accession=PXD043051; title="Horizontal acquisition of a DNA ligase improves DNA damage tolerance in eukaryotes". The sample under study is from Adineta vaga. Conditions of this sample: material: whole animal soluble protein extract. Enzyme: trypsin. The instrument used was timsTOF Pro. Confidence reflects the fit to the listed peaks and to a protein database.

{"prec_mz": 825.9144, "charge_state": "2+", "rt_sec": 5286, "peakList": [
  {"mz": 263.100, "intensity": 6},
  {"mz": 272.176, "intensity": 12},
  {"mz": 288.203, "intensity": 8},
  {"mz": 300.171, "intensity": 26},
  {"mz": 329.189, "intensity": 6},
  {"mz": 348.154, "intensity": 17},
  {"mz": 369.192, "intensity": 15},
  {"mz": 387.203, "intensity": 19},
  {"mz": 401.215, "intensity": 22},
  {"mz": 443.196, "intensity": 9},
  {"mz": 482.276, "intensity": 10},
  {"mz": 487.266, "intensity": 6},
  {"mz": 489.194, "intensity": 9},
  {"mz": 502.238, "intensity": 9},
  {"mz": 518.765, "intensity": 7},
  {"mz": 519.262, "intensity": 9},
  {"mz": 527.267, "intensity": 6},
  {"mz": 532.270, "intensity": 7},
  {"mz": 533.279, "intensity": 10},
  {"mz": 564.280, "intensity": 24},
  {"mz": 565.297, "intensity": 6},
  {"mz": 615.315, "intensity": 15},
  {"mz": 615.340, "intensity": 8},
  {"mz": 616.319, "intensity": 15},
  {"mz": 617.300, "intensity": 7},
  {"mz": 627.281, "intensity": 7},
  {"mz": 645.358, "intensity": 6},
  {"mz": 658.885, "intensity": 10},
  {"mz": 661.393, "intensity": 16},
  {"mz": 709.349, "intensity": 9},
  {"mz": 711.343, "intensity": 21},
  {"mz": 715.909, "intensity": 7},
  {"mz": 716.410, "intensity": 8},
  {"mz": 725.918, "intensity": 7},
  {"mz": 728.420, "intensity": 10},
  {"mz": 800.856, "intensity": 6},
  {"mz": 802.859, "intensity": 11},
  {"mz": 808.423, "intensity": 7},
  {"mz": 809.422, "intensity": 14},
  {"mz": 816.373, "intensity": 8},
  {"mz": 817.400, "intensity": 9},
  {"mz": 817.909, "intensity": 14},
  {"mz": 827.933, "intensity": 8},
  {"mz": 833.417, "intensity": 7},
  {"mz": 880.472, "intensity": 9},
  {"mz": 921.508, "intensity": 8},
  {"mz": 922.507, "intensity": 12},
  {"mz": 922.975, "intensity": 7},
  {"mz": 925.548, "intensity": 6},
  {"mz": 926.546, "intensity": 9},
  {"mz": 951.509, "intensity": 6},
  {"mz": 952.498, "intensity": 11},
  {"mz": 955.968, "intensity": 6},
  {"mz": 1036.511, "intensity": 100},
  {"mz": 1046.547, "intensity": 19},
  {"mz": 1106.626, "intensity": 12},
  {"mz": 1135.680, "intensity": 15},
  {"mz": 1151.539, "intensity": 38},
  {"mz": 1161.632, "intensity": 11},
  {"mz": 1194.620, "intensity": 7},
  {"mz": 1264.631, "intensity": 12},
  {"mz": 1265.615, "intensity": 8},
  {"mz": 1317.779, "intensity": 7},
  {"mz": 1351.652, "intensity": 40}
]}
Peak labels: a2 = 272.176, b2 = 300.171, b3-H2O = 369.192, b3 = 387.203, y3 = 401.215, b4-H2O = 482.276, y8++ = 518.765, y4 = 564.280, b5 = 615.315, y5 = 711.343, p-NH3++ = 817.400, p-NH3++ isotope = 817.909, y8 = 1036.511, y9 = 1151.539, y10 = 1264.631, y11 = 1351.652
Ranking:
* LWSIDPDLFYPER: 0.99
Modified residues: none; Calculated mass: 1649.8090 Da; Precursor error: +3.2 ppm; Bonds covered: 7 of 12; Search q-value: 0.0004; Observed mass: 1649.814 Da; Order not fixed by the main ion series: L1-W2, P6-L8, P11-R13